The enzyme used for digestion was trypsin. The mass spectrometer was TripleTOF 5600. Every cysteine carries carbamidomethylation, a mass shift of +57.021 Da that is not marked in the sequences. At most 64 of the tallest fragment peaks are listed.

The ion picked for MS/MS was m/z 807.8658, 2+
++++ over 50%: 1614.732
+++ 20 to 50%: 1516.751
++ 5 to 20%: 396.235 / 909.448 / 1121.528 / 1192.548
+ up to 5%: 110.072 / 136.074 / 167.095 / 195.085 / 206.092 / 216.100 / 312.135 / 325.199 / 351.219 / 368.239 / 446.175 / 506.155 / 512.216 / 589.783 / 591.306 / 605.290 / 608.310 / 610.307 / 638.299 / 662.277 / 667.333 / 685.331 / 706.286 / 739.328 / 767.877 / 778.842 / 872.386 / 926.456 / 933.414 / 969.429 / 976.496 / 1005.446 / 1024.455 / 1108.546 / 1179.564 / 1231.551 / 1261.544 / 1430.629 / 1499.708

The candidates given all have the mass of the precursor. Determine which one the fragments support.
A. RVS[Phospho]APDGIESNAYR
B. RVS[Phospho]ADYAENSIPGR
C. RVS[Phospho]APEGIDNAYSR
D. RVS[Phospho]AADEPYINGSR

Option A: RVS[Phospho]APDGIESNAYR. Ion matches (b and y): 7 for A, 2 for B, 4 for C and 2 for D.

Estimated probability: 99%
Peak assignments:
  136.07 Imm-Y
  325.20 b3-H3PO4
  396.24 b4-H3PO4
  608.31 b6-H3PO4
  706.29 b6
  739.33 y6
  909.45 y8
  1005.45 b9
  1024.46 y9
  1108.55 b11-H3PO4
  1121.53 y10
  1179.56 b12-H3PO4
  1192.55 y11